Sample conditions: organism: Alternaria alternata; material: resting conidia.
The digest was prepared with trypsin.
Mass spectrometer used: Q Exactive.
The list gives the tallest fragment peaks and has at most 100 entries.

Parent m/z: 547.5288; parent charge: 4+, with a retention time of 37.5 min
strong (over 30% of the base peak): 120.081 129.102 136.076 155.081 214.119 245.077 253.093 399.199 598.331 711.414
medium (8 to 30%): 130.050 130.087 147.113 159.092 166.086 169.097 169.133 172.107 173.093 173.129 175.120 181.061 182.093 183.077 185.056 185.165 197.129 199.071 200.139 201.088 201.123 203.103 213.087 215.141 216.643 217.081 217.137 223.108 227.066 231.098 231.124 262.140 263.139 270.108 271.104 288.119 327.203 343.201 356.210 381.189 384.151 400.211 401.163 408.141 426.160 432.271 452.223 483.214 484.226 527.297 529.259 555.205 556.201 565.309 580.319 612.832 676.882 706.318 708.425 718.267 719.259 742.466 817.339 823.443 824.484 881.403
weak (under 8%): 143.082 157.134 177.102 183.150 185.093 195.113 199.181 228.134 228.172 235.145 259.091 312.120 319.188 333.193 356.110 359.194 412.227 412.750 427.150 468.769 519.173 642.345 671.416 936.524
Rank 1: QAEDEYVKAAEEILAKHDK 99%
Modifications: none
Intensity explained: 39%
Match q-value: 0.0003
Source protein: ACB domain-containing protein (AA0117_g725, A0A177DVP9)
Residues: 80-98
Precursor neutral mass: 2186.086 Da
Labelled peaks: {"y1-18": 129.102, "y3": 399.199, "y5": 598.331, "Imm-Y": 136.076, "y6": 711.414, "b6-18": 718.267, "b7-18": 817.339, "b5-18": 555.205, "b2-17": 183.077, "b4-18": 426.160, "y3-18": 381.189, "y4": 527.297, "y2": 262.140, "y1": 147.113, "b6-17": 719.259, "y1-17": 130.087, "AKHD internal": 452.223, "y12(2+)": 676.882, "b2-18": 182.093, "y11(2+)": 612.832, "DEY internal": 408.141, "AAEE internal": 401.163, "y5-18": 580.319, "y6(2+)": 356.210, "a2": 172.107, "b4-17": 427.150, "y8-17": 936.524, "b3-17": 312.120, "y7(2+)": 412.750}